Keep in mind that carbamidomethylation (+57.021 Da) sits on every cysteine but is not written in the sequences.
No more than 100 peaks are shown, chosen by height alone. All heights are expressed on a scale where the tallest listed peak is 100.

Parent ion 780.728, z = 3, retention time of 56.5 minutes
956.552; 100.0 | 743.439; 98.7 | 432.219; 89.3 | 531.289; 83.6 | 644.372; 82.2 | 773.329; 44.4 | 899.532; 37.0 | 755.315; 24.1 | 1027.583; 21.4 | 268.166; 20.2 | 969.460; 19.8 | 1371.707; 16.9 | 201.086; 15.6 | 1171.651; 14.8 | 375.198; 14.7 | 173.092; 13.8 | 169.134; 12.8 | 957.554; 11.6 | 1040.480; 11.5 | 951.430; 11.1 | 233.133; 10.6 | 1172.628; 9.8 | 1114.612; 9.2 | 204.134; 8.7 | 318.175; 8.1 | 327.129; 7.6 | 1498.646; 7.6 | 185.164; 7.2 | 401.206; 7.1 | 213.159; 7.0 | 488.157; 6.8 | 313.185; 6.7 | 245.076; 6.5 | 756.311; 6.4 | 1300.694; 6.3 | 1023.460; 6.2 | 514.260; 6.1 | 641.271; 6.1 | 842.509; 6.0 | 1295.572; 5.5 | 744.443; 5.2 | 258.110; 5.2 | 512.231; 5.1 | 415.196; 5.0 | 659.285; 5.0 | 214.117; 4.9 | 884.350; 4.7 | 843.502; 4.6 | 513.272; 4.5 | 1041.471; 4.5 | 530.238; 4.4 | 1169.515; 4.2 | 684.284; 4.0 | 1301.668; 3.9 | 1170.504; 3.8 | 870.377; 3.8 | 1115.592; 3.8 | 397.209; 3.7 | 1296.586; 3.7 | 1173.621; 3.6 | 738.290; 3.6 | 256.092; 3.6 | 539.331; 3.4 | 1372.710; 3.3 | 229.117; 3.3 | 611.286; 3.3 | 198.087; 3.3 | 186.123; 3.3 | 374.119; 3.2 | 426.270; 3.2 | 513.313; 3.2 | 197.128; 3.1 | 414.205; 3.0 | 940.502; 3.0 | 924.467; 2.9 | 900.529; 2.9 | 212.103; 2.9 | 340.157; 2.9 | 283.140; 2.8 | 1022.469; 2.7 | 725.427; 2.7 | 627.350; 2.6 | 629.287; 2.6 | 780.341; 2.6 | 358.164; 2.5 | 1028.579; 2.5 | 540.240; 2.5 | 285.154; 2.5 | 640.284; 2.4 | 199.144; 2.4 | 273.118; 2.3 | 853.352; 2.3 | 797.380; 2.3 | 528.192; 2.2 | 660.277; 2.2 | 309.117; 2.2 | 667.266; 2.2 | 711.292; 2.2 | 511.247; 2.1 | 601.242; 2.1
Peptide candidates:
* ATIDEENPVAEGSAGGVVIVGGNGK (confidence 0.99)
Calculated monoisotopic mass: 2339.1605 Da
Intensity explained: 87%
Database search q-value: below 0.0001
From protein: Vacuolar ATP synthase subunit E (SMACR_05215, A0A8S8ZQT9)
Protein's organism: Sordaria macrospora
Residues whose order the peaks leave open: A1-T2, I3-D4, G24-K25
Peak annotations: 169.134: internal-PV-CO; 173.092: b2; 185.164: internal-VI-CO; 186.123: y2-H2O; 197.128: internal-PV; 199.144: internal-VV; 201.086: internal-AE; 204.134: y2; 212.103: internal-NP; 213.159: internal-VI; 214.117: internal-GGV; 229.117: internal-ID; 245.076: internal-DE; 258.110: internal-AEG; 268.166: b3-H2O; 273.118: internal-GSAG; 285.154: internal-AGGV; 313.185: internal-GGVV; 318.175: y3; 374.119: internal-DEE; 375.198: y4; 397.209: internal-PVAE; 401.206: b4; 415.196: y5-NH3; 432.219: y5; 488.157: internal-DEEN; 512.231: b5-H2O; 514.260: y6-NH3; 530.238: b5; 531.289: y6; 627.350: y7-NH3; 641.271: b6-H2O; 644.372: y7; 659.285: b6; 743.439: y8; 744.443: y8 isotope; 755.315: b7-H2O; 773.329: b7; 842.509: y9; 853.352: b8-NH3; 870.377: b8; 899.532: y10; 900.529: y10 isotope; 951.430: b9-H2O; 956.552: y11; 957.554: y11 isotope; 969.460: b9; 1022.469: b10-H2O; 1023.460: b10-NH3; 1027.583: y12; 1028.579: y12 isotope; 1040.480: b10; 1114.612: y13; 1169.515: b11; 1171.651: y14; 1295.572: b13-H2O; 1296.586: b13-H2O isotope; 1300.694: y15; 1371.707: y16; 1372.710: y16 isotope; 1498.646: b16

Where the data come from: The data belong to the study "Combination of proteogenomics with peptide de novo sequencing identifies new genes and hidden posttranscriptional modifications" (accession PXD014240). Species sampled: Sordaria macrospora. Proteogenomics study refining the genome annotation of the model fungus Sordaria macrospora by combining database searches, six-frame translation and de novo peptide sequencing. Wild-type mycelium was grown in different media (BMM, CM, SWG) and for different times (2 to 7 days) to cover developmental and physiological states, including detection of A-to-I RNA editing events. The sample: strain: R19027 (wild type); genotype: wild type; genome: PRJNA391581; material: mycelium; time: 7 days; medium: BMM liquid medium; method: trypsin digestion, pH 8. The protease used was trypsin.